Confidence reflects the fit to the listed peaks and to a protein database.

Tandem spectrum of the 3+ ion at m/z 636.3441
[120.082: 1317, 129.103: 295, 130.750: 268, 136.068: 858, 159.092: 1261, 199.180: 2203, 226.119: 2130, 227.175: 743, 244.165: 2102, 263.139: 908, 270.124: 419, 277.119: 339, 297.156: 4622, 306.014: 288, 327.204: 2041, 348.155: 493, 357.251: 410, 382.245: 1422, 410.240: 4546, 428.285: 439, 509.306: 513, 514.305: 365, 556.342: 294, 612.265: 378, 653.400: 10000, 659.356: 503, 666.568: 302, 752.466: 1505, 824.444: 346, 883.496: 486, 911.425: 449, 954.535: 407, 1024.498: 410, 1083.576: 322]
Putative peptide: LIWTYFEAMVPQALPK - 99%
Modified residues: none
Monoisotopic mass: 1906.0063 Da
Intensity explained: 87%
Backbone bonds with an ion: 11 of 15
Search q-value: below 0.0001
Protein match: Dihydrolipoyl dehydrogenase (lpdA-1, Q57D13)
Protein positions: 180-195
Precursor neutral mass: 1906.010 Da
Stretches of unproven order: W3-T4, Y5-F6, P15-K16
Ions assigned: 120.082: imm F | 129.103: y1-H2O | 159.092: imm W | 199.180: a2 | 226.119: int(PQ) | 227.175: b2 | 244.165: y2 | 277.119: int(FE) | 297.156: int(PQA) | 327.204: y6^2 | 348.155: int(FEA) | 357.251: y3 | 410.240: int(PQAL) | 428.285: y4 | 514.305: b4 | 556.342: y5 | 653.400: y6 | 659.356: b5-H2O | 752.466: y7 | 824.444: b6 | 883.496: y8 | 954.535: y9 | 1024.498: b8 | 1083.576: y10

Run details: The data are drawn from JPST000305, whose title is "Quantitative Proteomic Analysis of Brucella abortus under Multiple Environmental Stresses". Sample source (organism): Brucella abortus. The sample: strain: 104-M; material: cells. The proteins were cleaved with trypsin. Spectra were acquired on Q Exactive.